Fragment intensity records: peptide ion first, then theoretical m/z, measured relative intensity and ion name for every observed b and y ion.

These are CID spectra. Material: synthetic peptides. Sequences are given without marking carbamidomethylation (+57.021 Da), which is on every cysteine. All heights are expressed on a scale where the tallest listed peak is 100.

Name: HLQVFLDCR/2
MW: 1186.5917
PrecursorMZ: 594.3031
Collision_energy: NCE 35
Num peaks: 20
175.119 1 y1
251.150 41 b2
282.134 1 y4²⁺
313.176 1 b5²⁺
335.150 100 y2
355.668 1 y5²⁺
379.209 7 b3
405.202 1 y6²⁺
450.177 9 y3
478.277 18 b4
525.774 3 y8²⁺
563.261 8 y4
625.346 7 b5
710.329 35 y5
738.430 8 b6
809.397 36 y6
853.457 87 b7
937.456 92 y7
1013.487 1 b8
1050.540 18 y8

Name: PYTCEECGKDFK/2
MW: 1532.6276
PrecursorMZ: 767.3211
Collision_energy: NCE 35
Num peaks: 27
261.123 8 b2
294.181 57 y2
362.171 10 b3
409.208 15 y3
442.203 1 y7²⁺
522.202 5 b4
537.303 3 y4
563.221 1 b9²⁺
586.739 6 y9²⁺
594.325 14 y5
620.734 9 b10²⁺
637.263 59 y10²⁺
651.244 9 b5
694.268 17 b11²⁺
718.795 41 y11²⁺
754.355 24 y6
780.287 9 b6
883.398 23 y7
940.318 7 b7
997.339 3 b8
1012.440 20 y8
1125.434 20 b9
1172.471 26 y9
1240.461 100 b10
1273.519 48 y10
1387.529 14 b11
1436.582 4 y11

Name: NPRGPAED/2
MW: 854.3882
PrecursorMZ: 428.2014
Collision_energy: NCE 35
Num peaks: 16
134.045 6 y1
212.103 3 b2
213.116 1 b4²⁺
261.643 1 b5²⁺
263.087 6 y2
297.161 31 b6²⁺
361.683 100 b7²⁺
368.204 15 b3
371.180 26 y7²⁺
431.177 1 y4
488.199 10 y5
522.278 1 b5
593.315 25 b6
644.300 5 y6
722.358 17 b7
741.353 2 y7

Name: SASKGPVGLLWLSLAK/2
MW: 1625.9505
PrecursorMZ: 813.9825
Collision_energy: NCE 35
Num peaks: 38
246.108 1 b3
331.234 2 y3
374.203 4 b4
399.229 1 b9²⁺
418.266 10 y4
431.225 9 b5
455.771 1 b10²⁺
472.302 1 y8²⁺
528.278 1 b6
531.350 7 y5
548.811 1 b11²⁺
550.347 1 y10²⁺
598.874 2 y11²⁺
605.353 3 b12²⁺
627.346 11 b7
627.384 11 y12²⁺
684.367 4 b8
691.432 36 y13²⁺
705.411 3 b14²⁺
717.429 18 y6
734.948 43 y14²⁺
740.930 2 b15²⁺
770.466 4 y15²⁺
797.452 9 b9
830.513 12 y7
910.536 12 b10
943.598 6 y8
1000.619 30 y9
1096.615 7 b11
1099.687 3 y10
1196.740 48 y11
1209.699 9 b12
1253.762 100 y12
1296.731 3 b13
1381.857 2 y13
1409.815 4 b14
1468.889 1 y14
1480.852 6 b15

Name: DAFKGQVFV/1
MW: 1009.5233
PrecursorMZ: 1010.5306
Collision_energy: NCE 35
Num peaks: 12
334.140 3 b3
364.223 1 y3
462.235 4 b4
492.282 1 y4
519.256 9 b5
549.303 1 y5
647.315 28 b6
677.398 23 y6
746.383 100 b7
824.466 18 y7
893.452 69 b8
895.504 20 y8